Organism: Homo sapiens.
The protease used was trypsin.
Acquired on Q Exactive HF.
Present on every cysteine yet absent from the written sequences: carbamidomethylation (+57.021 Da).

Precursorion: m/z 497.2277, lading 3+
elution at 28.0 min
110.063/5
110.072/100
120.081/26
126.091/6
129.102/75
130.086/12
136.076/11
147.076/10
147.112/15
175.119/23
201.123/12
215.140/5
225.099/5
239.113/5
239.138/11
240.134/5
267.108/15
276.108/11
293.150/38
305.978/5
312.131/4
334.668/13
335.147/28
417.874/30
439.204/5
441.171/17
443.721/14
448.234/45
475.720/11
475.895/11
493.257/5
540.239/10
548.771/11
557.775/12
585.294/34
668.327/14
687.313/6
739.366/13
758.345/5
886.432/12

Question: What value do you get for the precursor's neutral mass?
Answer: The expression (m/z − 1.00728) × 3 evaluates to 1488.661 Da.

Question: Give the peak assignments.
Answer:
y1: 175.119
y2: 335.147
y3: 448.234
y4: 585.294
y4^2+: 293.150
y7^2+: 475.720
y10^3+: 439.204
b3: 312.131
b4: 441.171
b5: 540.239
b6: 687.313
b7: 758.345
y5-CH4SO: 668.327
y6-CH4SO: 739.366
y7-CH4SO: 886.432
y7-CH4SO^2+: 443.721
a2: 147.076
parent-CH4SO^3+: 475.895
int. SH: 225.099
int. HE-CO: 239.113
int. HE: 267.108
imm(H): 110.072
imm(F): 120.081

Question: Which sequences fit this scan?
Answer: {"SSHEVFAM[Oxidation]HLCR": "99%"}